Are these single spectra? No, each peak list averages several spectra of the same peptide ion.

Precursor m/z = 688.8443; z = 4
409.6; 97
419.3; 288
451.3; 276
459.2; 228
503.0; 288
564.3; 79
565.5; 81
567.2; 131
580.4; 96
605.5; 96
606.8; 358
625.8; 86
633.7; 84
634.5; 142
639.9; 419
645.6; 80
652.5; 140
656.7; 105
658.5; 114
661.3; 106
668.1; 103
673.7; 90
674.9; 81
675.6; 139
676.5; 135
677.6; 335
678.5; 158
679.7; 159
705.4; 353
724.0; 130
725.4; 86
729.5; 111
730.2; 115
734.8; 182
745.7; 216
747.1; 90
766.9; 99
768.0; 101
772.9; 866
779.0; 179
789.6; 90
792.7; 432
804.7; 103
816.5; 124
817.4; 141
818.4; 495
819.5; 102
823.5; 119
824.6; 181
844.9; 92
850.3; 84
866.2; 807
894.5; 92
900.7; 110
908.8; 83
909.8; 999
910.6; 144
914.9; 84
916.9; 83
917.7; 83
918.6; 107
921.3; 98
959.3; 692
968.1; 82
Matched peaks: y3 (419.3); b4 (705.4); b12^2+ (816.5); b5 (818.4); b5 13C (819.5); b13^2+ (866.2); b14^2+ (894.5); y16^2+ (918.6); y17^2+ (968.1)
Proposed peptide: (+304.21)-EGDVIVSFDDLHVGC(+57.02)EGTVPFR
Estimated probability: 0.90
Modifications: an iTRAQ 8-plex tag on the N-terminus and carbamidomethylation on C15 | Chemical formula: C114[13C]7H186N31[15N]O39S | Calculated mass: 2751.3481 Da | Species: Arabidopsis thaliana | Residues whose order the peaks leave open: E1-V4, S7-H12, C15-V19, P20-R22

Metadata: The sample under study is from Arabidopsis thaliana. Fragmentation by CID. The fragment scans are low resolution (about ±0.5 m/z).